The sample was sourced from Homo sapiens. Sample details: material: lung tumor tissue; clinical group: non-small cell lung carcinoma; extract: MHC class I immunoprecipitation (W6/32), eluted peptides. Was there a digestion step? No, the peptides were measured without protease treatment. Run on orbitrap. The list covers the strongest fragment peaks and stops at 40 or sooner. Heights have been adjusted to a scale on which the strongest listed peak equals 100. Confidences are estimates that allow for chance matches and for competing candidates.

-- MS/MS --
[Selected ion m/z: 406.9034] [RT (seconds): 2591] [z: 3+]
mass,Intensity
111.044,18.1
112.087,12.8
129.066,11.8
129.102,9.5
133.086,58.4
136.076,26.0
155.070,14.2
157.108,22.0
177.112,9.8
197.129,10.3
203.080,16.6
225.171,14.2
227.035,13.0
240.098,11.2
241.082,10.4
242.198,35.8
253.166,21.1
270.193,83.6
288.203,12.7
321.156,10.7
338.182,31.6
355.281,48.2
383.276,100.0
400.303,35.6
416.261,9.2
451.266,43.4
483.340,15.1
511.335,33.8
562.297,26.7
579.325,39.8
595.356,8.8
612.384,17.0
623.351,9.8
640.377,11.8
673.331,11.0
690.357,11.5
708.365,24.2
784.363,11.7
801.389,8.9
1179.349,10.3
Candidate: RLIQEQLRY (60%); or RLLQEQLRY (35%)
Neutral mass: 1217.688 Da
Labelled peaks for the first candidate:
m/z 112.087: imm R-NH3
m/z 136.076: imm Y
m/z 242.198: a2
m/z 253.166: b2-NH3
m/z 270.193: b2
m/z 321.156: y2-NH3
m/z 338.182: y2
m/z 355.281: a3
m/z 383.276: b3
m/z 451.266: y3
m/z 483.340: a4
m/z 511.335: b4
m/z 562.297: y4-NH3
m/z 579.325: y4
m/z 612.384: a5
m/z 623.351: b5-NH3
m/z 640.377: b5
m/z 690.357: y5-H2O
m/z 708.365: y5